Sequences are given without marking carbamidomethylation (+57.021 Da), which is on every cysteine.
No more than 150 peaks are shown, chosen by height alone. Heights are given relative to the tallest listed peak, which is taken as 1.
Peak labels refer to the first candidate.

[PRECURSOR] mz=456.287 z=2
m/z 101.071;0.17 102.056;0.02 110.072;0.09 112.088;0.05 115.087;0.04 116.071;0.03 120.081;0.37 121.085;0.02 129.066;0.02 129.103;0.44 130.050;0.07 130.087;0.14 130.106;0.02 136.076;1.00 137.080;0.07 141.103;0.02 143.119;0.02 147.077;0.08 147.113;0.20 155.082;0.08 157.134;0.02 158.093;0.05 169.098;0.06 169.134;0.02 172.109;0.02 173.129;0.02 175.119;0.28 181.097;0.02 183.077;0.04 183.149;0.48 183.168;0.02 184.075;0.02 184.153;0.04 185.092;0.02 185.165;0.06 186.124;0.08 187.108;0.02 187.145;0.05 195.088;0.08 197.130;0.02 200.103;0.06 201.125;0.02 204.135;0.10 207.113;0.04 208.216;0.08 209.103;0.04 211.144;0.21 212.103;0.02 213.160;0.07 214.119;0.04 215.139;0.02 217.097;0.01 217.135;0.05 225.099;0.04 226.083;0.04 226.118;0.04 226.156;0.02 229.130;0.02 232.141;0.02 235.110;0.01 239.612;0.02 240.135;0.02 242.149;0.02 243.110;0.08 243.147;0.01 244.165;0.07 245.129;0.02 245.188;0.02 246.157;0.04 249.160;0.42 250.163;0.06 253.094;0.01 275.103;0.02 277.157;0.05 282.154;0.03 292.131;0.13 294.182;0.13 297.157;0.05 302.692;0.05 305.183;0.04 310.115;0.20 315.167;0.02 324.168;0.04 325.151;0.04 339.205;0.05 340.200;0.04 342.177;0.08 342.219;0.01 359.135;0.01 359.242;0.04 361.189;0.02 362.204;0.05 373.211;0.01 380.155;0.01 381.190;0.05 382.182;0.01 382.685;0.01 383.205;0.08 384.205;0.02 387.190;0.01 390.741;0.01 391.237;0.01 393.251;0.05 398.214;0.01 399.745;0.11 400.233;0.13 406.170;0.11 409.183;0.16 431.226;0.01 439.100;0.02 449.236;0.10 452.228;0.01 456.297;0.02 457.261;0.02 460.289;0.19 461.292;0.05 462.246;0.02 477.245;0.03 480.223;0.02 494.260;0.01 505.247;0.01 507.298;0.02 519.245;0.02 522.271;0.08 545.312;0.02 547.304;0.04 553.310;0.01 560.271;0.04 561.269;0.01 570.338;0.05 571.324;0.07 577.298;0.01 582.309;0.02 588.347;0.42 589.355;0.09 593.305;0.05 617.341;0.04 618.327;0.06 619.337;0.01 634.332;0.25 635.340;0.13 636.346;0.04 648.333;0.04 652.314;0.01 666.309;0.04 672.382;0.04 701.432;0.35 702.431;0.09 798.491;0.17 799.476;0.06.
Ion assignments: 175.119 y1 | 246.157 y2 | 359.242 y3 | 460.289 y4 | 588.347 y5 | 701.432 y6 | 798.491 y7 | 399.745 y7²⁺ | 211.144 b2 | 158.093 y1-NH3 | 229.130 y2-NH3 | 342.219 y3-NH3 | 570.338 y5-H2O | 571.324 y5-NH3 | 390.741 y7-H2O²⁺ | 391.237 y7-NH3²⁺ | 183.149 a2 | 339.205 int PLQ | 101.071 imm(Q) | 112.088 imm(R-NH3) | 184.153 a2 isotope | 461.292 y4 isotope | 589.355 y5 isotope | 702.431 y6 isotope
Putative peptide: IPLQTLAR (confidence 99%)
Modifications: none; Chemical formula: C41H74N12O11; Share of listed intensity explained: 28%; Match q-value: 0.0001; From protein: Large ribosomal subunit protein mL44 (mrpl3, Q7SA88); Location: 98-105

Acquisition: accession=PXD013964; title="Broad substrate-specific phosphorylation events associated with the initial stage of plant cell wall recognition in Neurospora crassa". In terms of species, the sample is from Neurospora crassa. Enzymatic digestion was performed using trypsin. Measured on Q Exactive.